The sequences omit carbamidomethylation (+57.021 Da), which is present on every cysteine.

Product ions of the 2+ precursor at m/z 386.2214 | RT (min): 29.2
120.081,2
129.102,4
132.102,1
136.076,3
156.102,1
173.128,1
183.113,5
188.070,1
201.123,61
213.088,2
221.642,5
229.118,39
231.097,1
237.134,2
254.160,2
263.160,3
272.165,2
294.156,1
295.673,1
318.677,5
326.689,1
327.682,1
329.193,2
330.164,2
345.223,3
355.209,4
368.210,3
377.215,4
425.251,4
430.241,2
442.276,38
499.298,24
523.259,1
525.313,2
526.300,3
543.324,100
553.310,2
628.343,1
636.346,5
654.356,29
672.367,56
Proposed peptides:
#1 VETPRGL, secure, 99%
Molecular formula: C33H58N10O11
Calculated monoisotopic mass: 770.4287 Da
Explained intensity: 84%
Bond coverage: 5 of 6
Source protein: Large ribosomal subunit protein uL3 (RPL3, P39023)
Protein positions: 93-99
Protein's organism: Homo sapiens
Stretches of unproven order: R5-G6
Matched peaks: 132.102 is y1; 201.123 is a2; 213.088 is int ET-H2O; 221.642 is y4^2; 229.118 is b2; 231.097 is int ET; 254.160 is int PR; 263.160 is y5-H2O^2; 272.165 is y5^2; 327.682 is y6-H2O^2; 330.164 is b3; 345.223 is y3; 355.209 is int TPR; 377.215 is precursor-H2O^2; 425.251 is y4-NH3; 442.276 is y4; 525.313 is y5-H2O; 526.300 is y5-NH3; 543.324 is y5; 654.356 is y6-H2O; 672.367 is y6

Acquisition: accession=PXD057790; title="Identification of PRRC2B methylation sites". Organism(s): Homo sapiens. Sample conditions: strain: HEK 293T; extract: chymotrypsin digest. enzyme=chymotrypsin. Instrument: Q Exactive (fragmentation by HCD).